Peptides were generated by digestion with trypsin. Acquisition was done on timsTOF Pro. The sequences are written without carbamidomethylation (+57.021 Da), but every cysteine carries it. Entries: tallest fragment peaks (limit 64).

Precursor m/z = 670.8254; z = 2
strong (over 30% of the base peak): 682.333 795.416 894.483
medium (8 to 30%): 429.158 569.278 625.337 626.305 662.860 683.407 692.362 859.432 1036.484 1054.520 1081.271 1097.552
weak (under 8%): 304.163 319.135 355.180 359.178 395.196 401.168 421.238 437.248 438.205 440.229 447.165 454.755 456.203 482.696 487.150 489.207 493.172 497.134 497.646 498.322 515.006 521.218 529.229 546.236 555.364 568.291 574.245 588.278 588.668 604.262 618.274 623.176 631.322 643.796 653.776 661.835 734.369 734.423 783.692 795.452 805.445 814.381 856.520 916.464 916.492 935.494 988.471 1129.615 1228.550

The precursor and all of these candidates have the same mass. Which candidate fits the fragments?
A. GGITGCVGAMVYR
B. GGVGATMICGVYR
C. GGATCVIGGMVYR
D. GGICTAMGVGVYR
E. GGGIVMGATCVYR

Answer: C
Matched b and y fragment ions: 4 for A, 1 for B, 8 for C, 2 for D and 1 for E.

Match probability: 0.99
Assigned peaks: [(437.248, "y3"), (568.291, "y4"), (682.333, "y6"), (795.416, "y7"), (894.483, "y8"), (1054.520, "y9"), (447.165, "b5"), (546.236, "b6"), (569.278, "y10-H2O^2+"), (429.158, "b5-H2O")]